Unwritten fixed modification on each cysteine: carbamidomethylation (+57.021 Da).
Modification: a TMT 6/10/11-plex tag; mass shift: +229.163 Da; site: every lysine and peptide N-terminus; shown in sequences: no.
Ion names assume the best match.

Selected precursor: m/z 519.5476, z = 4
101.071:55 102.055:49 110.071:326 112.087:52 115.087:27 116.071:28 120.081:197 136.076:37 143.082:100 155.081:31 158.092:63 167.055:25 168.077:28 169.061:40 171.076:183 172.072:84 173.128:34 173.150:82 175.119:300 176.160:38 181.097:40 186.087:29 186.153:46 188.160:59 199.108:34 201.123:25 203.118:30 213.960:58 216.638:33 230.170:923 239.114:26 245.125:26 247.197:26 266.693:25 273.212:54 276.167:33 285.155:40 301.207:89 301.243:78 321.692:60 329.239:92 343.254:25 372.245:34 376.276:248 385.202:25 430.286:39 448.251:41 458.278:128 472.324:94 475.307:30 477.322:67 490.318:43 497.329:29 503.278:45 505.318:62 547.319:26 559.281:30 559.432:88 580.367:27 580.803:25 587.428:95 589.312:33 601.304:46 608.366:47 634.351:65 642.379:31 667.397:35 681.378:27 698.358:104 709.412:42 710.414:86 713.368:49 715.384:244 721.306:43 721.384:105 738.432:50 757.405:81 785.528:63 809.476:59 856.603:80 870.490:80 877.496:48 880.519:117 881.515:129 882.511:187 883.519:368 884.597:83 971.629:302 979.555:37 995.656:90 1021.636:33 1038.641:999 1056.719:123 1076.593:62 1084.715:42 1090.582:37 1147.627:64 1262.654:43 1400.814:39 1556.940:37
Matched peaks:
175.119,y1 +R
216.638,y3(2+) +TR
715.384,y6 +PGE
587.428,b1 +K
785.528,b3 +PT
884.597,b4 +V
971.629,b5 +S
1084.715,b6 +I
634.351,b13(3+)
158.092,y1-17
601.304,y5-17
698.358,y6-17
559.432,a1
856.603,a4
1056.719,a6
102.055,imm(E)
112.087,imm(R-17)
230.170,cleaved tag
Best hit: KPTVSIM(ox)EPGETRR - 99%
PTMs: oxidation on M7; Calculated mass: 2074.1611 Da; Backbone bonds with an ion: 8 of 13; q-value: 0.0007; Organism: Homo sapiens; Residues whose order the peaks leave open: P2-T3, M7-E8, P9-E11, T12-R13

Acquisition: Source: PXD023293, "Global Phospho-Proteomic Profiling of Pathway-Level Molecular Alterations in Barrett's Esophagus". The biological source of the sample is Homo sapiens. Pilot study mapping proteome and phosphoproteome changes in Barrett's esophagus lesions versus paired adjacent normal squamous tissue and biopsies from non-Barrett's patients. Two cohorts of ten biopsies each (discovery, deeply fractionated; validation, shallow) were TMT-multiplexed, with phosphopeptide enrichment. Proteins were cut into peptides with trypsin. Instrument | Q Exactive HF-X. Fragment peaks have been charge-reduced to 1+ wherever their charge could be determined.